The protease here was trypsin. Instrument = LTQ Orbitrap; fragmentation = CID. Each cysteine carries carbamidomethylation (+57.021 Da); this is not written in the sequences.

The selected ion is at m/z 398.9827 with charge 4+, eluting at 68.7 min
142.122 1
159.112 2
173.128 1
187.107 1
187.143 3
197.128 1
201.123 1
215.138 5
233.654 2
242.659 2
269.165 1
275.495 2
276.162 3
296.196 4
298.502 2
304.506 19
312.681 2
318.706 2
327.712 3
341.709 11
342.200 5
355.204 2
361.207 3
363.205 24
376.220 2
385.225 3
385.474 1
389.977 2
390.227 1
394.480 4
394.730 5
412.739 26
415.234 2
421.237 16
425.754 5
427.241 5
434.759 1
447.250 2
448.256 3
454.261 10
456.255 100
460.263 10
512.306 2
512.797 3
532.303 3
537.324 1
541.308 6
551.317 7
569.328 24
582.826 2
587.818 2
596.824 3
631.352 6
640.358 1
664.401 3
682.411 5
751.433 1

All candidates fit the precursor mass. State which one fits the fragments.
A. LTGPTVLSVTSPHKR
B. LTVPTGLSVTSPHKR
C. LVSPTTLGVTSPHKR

The answer is B, LTVPTGLSVTSPHKR. b and y ions with a match: 14 for A, 19 for B and 6 for C.

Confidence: almost certain
Peak annotations: y8++ 456.255, y7++ 412.739, b6 569.328, y6++ 363.205, y8+++ 304.506, y13+++ 460.263, b6-H2O 551.317, y10++ 541.308, y12-H2O++ 631.352, y9+++ 342.200, b7 682.411, y12+++ 427.241, b2 215.138, parent-H2O++++ 13C 394.730, b3-H2O 296.196, parent-H2O++++ 394.480, b7-H2O 664.401, y10-H2O++ 532.303, y9++ 512.797, y10+++ 361.207, a2 187.143, y11-H2O++ 582.826, y8-H2O++ 447.250, y5++ 312.681, int(SV-CO) 159.112, b5 512.306, y7+++ 275.495, int(TV-CO) 173.128, b2-H2O 197.128, y4++ 269.165, y4 537.324, int(SV) 187.107, b8-H2O 751.433, int(TV) 201.123, y12++ 640.358